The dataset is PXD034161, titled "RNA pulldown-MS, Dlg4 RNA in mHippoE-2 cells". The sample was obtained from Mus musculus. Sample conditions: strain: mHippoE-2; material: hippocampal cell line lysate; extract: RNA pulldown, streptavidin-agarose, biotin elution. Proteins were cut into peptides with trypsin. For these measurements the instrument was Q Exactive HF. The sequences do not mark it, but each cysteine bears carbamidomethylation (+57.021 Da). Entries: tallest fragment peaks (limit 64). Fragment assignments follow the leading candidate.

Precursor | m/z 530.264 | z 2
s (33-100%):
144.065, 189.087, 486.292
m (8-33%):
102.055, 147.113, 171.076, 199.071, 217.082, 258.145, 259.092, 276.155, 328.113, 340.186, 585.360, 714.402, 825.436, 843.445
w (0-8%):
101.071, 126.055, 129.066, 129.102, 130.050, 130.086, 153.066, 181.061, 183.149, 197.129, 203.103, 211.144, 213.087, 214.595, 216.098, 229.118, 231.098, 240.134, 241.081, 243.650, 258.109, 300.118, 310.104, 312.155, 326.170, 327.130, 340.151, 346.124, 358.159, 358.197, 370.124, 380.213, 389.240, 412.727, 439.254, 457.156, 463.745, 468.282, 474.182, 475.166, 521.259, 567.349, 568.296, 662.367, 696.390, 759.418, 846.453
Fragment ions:
| m/z | ion |
|---|---|
| 147.113 | y1 |
| 276.155 | y2 |
| 389.240 | y3 |
| 486.292 | y4 |
| 243.650 | y4²⁺ |
| 585.360 | y5 |
| 714.402 | y6 |
| 843.445 | y7 |
| 217.082 | b2 |
| 346.124 | b3 |
| 475.166 | b4 |
| 129.102 | y1-H2O |
| 130.086 | y1-NH3 |
| 258.145 | y2-H2O |
| 468.282 | y4-H2O |
| 567.349 | y5-H2O |
| 696.390 | y6-H2O |
| 825.436 | y7-H2O |
| 463.745 | y8-H2O²⁺ |
| 199.071 | b2-H2O |
| 328.113 | b3-H2O |
| 457.156 | b4-H2O |
| 189.087 | a2 |
| 521.259 | parent-H2O²⁺ |
| 183.149 | int PL-CO |
| 197.129 | int VP |
| 203.103 | int TQ(deam)-CO |
| 211.144 | int PL |
| 213.087 | int TQ(deam)-H2O |
| 229.118 | int EV |
| 231.098 | int TQ(deam) |
| 241.081 | int Q(deam)E-H2O |
| 259.092 | int Q(deam)E |
| 326.170 | int EVP |
| 340.151 | int Q(deam)EV-H2O |
| 340.186 | int PLE |
| 358.159 | int Q(deam)EV |
| 439.254 | int EVPL |
| 102.055 | immonium E |
Peptide call: DTQ(deam)EVPLEK [99%]
Mods: deamidation on Q3
Formula: C45H74N10O19
Backbone bonds with an ion: 7 of 8
Neutral mass: 1058.513 Da
Order not shown by the fragments: D1-T2